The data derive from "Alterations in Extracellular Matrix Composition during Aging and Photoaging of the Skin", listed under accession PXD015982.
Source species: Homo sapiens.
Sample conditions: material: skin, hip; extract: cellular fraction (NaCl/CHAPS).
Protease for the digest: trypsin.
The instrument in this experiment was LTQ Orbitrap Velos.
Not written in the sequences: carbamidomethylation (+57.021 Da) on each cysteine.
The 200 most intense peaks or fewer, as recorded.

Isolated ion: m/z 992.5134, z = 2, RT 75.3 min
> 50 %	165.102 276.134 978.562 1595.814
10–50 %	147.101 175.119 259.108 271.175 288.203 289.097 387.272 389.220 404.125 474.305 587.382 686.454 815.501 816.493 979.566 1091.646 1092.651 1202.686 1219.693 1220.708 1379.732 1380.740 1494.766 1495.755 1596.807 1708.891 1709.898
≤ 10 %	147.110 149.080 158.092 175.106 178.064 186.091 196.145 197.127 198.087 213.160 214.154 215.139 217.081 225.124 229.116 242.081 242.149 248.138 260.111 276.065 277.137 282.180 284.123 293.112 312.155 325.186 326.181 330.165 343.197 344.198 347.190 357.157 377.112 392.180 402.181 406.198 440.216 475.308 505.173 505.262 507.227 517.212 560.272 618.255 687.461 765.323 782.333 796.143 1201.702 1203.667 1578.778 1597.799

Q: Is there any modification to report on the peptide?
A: No modifications to list.

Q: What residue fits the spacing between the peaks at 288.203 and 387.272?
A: Delta = 99.069; match: valine (V) (residue mass 99.068).

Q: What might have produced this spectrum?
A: FQLTDCQIYEVLSVIR [0.99]

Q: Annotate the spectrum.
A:
276.134	b2
978.562	y8
1595.814	y13
1091.646	y9
1379.732	y11
1494.766	y12
1596.807	y13 isotope
686.454	y6
1708.891	y14
815.501	y7
979.566	y8 isotope
474.305	y4
1380.740	y11 isotope
175.119	y1
587.382	y5
259.108	b2-NH3
1709.898	y14 isotope
1219.693	y10
1092.651	y9 isotope
404.125	int. DCQ
289.097	int. CQ
389.220	b3
288.203	y2
387.272	y3
1202.686	y10-NH3
271.175	y2-NH3
687.461	y6 isotope
293.112	int. YE
276.065	int. DC
197.127	int. LT-H2O
1578.778	y13-NH3
1597.799	y13 2nd isotope
475.308	y4 isotope
215.139	int. LT
325.186	int. QLT-H2O
402.181	int. CQI
277.137	b2 isotope
214.154	int. QL-CO
505.173	int. TDCQ
312.155	int. LTD-H2O
392.180	int. YEV
406.198	int. IYE
242.149	int. QL
765.323	b6
1201.702	y10-H2O
330.165	int. LTD
248.138	a2
505.262	int. IYEV
377.112	int. TDC
217.081	int. TD
343.197	int. QLT
260.111	b2-NH3 isotope
158.092	y1-NH3
229.116	int. EV
213.160	int. VL

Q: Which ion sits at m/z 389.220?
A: The signal at m/z 389.220 corresponds to b3, namely the first 3 residues (FQL), charge 1+.

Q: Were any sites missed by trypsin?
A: It has none.

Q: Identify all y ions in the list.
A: y1, y2, y3, y4, y5, y6, y7, y8, y9, y10, y11, y12, y13 and y14.

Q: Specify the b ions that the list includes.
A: b2, b3 and b6.